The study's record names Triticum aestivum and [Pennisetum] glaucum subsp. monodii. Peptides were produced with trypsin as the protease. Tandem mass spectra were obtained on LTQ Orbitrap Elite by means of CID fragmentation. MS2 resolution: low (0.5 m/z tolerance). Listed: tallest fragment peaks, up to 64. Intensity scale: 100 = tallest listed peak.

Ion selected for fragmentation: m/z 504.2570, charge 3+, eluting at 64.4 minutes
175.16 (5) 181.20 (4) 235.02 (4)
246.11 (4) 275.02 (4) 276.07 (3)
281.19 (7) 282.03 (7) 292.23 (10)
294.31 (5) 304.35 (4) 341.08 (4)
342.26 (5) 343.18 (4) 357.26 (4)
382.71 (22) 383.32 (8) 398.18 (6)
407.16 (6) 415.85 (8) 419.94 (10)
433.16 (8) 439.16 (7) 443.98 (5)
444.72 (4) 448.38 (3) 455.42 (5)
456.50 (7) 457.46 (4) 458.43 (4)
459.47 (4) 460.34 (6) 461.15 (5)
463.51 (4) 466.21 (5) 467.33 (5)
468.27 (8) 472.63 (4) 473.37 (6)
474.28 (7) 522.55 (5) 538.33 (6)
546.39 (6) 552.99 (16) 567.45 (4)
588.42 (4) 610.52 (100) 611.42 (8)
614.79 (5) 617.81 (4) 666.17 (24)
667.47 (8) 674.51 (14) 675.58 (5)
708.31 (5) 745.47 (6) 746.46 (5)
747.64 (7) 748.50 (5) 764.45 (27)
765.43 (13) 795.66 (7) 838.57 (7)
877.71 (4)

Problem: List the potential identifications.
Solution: YQDVKIPEAYER
Match confidence: 99%
Not ruled out: nothing close

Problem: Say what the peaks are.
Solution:
y1: 175.16
b2: 292.23
y6++: 382.71
b3: 407.16
y3: 467.33
y4: 538.33
y9++: 552.99
y10++: 610.52
y5: 667.47
y11++: 674.51
y6: 764.45
y6 13C: 765.43

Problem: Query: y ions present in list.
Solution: y1, y3, y4, y5, y6, y9, y10 and y11.

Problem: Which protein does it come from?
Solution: Glucose-6-phosphate 1-dehydrogenase (CAMPLR22A2D_LOCUS3442, A0A7H4LJP1, Triticum aestivum), residues 467 to 478; number of other genes with the same peptide: 6.

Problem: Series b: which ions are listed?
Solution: b2 and b3.